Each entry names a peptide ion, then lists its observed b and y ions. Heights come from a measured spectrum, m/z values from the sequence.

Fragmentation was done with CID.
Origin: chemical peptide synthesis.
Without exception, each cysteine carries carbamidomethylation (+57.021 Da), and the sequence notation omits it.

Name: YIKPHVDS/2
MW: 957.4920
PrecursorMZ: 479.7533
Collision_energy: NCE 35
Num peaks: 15
221.077 8 y2+
277.155 25 b2+
320.145 5 y3+
341.680 4 y6++
369.719 17 b6++
398.222 3 y7++
405.250 10 b3+
427.232 87 b7++
457.204 10 y4+
502.302 1 b4+
554.257 30 y5+
639.361 17 b5+
682.352 100 y6+
738.430 15 b6+
795.436 6 y7+

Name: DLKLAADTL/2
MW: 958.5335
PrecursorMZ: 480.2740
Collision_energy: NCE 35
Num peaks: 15
229.118 25 b2+
233.150 33 y2+
348.177 33 y3+
357.213 16 b3+
414.727 69 b8++
419.214 50 y4+
422.761 1 y8++
470.297 14 b4+
490.251 6 y5+
541.334 100 b5+
603.335 33 y6+
612.372 63 b6+
727.398 54 b7+
731.430 62 y7+
828.446 83 b8+

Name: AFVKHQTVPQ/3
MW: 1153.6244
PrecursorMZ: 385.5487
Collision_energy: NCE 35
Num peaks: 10
147.076 3 y1+
219.113 4 b2+
244.129 10 y2+
343.198 4 y3+
406.724 2 b7++
419.233 2 y7++
446.276 1 b4+
456.259 100 b8++
468.767 11 y8++
504.785 17 b9++

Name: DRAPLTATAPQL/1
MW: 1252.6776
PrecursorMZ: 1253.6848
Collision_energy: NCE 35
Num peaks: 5
826.442 1 b8+
897.479 4 b9+
911.520 1 y9+
1122.590 5 b11+
1138.658 100 y11+

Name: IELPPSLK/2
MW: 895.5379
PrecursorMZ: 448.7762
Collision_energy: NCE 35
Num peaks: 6
243.134 64 b2+
327.713 4 y6++
356.218 25 b3+
541.334 51 y5+
654.419 100 y6+
783.461 6 y7+

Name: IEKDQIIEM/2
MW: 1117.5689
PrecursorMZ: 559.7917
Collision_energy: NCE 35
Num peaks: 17
243.134 34 b2+
279.101 22 y2+
371.229 3 b3+
392.185 16 y3+
420.745 6 b7++
485.266 33 b8++
486.256 18 b4+
503.250 2 y8++
505.269 6 y4+
614.314 9 b5+
633.328 3 y5+
727.398 41 b6+
748.355 4 y6+
840.483 100 b7+
876.450 43 y7+
969.525 32 b8+
1005.492 5 y8+

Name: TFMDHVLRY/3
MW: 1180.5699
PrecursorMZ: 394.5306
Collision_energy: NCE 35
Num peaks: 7
249.123 10 b2+
344.200 4 y5++
401.714 3 y6++
451.266 4 y3+
467.234 100 y7++
540.768 15 y8++
550.335 2 y4+

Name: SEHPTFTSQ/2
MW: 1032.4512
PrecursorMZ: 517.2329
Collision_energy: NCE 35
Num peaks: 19
147.076 11 y1+
217.082 11 b2+
234.108 40 y2+
276.624 5 b5++
335.156 20 y3+
354.141 16 b3+
400.682 4 b7++
409.196 2 y7++
444.198 9 b8++
451.194 4 b4+
473.717 6 y8++
482.225 14 y4+
552.241 11 b5+
583.272 1 y5+
680.325 18 y6+
699.310 34 b6+
800.357 62 b7+
817.384 6 y7+
887.389 100 b8+

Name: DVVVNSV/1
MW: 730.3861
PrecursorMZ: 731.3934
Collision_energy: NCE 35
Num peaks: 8
215.103 5 b2+
314.171 36 b3+
319.161 7 y3+
413.239 45 b4+
418.230 28 y4+
517.298 20 y5+
527.282 30 b5+
614.314 100 b6+

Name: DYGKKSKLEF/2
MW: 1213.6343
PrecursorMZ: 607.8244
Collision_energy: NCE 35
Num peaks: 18
279.098 2 b2+
404.222 1 b7++
408.213 1 y3+
440.269 2 y7++
460.764 6 b8++
464.214 2 b4+
468.779 21 y8++
525.285 57 b9++
536.308 6 y4+
550.311 100 y9++
592.309 3 b5+
623.340 7 y5+
679.341 2 b6+
751.435 15 y6+
807.436 5 b7+
879.530 2 y7+
920.520 9 b8+
936.551 6 y8+

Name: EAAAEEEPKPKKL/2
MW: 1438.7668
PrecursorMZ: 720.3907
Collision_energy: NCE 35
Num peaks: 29
260.197 19 y2+
272.124 44 b3+
343.161 39 b4+
355.750 1 y6++
388.292 10 y3+
420.271 2 y7++
472.204 27 b5+
478.222 3 b9++
485.345 54 y4+
526.748 2 b10++
549.314 7 y9++
584.832 15 y10++
590.796 10 b11++
601.246 21 b6+
613.440 6 y5+
620.351 20 y11++
654.843 100 b12++
655.869 48 y12++
710.492 82 y6+
730.289 8 b7+
827.342 3 b8+
839.535 16 y7+
955.437 3 b9+
968.578 31 y8+
1052.490 3 b10+
1097.620 28 y9+
1168.657 18 y10+
1180.584 32 b11+
1239.694 2 y11+